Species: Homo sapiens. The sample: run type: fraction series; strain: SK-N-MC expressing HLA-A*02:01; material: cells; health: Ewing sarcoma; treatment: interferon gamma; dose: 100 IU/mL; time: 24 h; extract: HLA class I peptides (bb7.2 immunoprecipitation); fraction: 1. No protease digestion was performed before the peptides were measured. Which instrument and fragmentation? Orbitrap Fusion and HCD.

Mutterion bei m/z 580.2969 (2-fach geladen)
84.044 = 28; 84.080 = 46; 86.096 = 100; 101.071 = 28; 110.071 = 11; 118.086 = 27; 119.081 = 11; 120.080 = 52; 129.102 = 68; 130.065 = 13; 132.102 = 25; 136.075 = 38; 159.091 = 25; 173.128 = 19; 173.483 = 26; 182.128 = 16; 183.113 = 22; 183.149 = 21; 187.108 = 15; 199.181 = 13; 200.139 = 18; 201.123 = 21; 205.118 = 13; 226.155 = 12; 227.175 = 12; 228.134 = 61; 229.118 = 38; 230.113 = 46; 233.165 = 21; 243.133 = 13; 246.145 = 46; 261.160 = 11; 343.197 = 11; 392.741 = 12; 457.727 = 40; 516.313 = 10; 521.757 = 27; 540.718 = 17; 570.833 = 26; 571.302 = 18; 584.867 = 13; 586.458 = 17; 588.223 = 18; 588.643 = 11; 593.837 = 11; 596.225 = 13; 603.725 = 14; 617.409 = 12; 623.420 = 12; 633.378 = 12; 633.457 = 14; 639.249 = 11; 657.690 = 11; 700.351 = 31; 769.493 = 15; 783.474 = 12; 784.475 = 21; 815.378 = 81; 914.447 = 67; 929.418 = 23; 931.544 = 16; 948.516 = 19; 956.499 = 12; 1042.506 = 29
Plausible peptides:
1) TQLDLEDVQV [0.99]
Chemical formula: C49H82N12O20 | Intensity explained: 38% | Bonds covered: 6 of 9 | Protein match: Structural maintenance of chromosomes protein 4 (SMC4, Q9NTJ3) | Location: 391-400 | Protein's organism: Homo sapiens | Observed mass: 1158.579 Da | Residues whose order the peaks leave open: T1-Q2, D4-E6
Marked peaks: 86.096: immonium L/I, 815.378: b7+, 914.447: b8+, 228.134: y2-H2O+, 246.145: y2+, 230.113: b2+, 229.118: y2-NH3+, 700.351: b6+, 1042.506: b9+, 101.071: immonium Q, 84.044: immonium E-H2O, 118.086: y1+, 343.197: b3+